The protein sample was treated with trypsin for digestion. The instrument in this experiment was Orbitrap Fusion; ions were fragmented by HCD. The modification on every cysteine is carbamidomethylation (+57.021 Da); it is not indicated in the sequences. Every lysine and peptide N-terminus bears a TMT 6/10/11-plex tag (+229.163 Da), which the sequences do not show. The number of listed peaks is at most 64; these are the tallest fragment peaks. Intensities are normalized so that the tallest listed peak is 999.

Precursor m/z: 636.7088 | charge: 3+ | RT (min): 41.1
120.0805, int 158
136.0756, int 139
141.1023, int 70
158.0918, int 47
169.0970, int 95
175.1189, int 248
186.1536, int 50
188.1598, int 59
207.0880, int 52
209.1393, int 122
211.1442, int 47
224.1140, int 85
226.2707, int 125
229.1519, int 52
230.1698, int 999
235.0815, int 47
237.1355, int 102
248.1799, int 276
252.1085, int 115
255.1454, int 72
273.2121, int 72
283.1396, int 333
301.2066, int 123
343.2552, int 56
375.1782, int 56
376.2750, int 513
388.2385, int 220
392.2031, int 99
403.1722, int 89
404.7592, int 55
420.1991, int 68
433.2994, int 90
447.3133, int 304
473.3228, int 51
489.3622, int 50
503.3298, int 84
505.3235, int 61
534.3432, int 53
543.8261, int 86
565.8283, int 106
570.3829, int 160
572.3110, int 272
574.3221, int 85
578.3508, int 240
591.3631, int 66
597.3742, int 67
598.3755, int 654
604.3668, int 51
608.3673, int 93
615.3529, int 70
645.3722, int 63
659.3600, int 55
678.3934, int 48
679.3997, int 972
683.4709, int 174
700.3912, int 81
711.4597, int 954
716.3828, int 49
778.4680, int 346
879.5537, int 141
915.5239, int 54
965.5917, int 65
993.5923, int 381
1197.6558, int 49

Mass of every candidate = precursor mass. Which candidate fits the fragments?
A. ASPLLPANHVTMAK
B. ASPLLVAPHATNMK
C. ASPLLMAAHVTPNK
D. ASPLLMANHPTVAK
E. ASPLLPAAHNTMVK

A, i.e. ASPLLPANHVTMAK.

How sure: confident
Labelled peaks: 141.1023 -> int PA-28, 169.0970 -> int PA, 209.1393 -> int HV-28, 211.1442 -> int PL, 224.1140 -> int NH-28, 230.1698 -> tag ion, 237.1355 -> int HV, 252.1085 -> int NH, 273.2121 -> a1, 283.1396 -> int PAN, 301.2066 -> b1, 376.2750 -> y1, 388.2385 -> b2, 420.1991 -> int PANH, 447.3133 -> y2, 565.8283 -> b9^2, 570.3829 -> a4, 578.3508 -> y3, 598.3755 -> b4, 679.3997 -> y4, 711.4597 -> b5, 778.4680 -> y5, 879.5537 -> b7, 915.5239 -> y6, 965.5917 -> a8, 993.5923 -> b8, 1197.6558 -> y9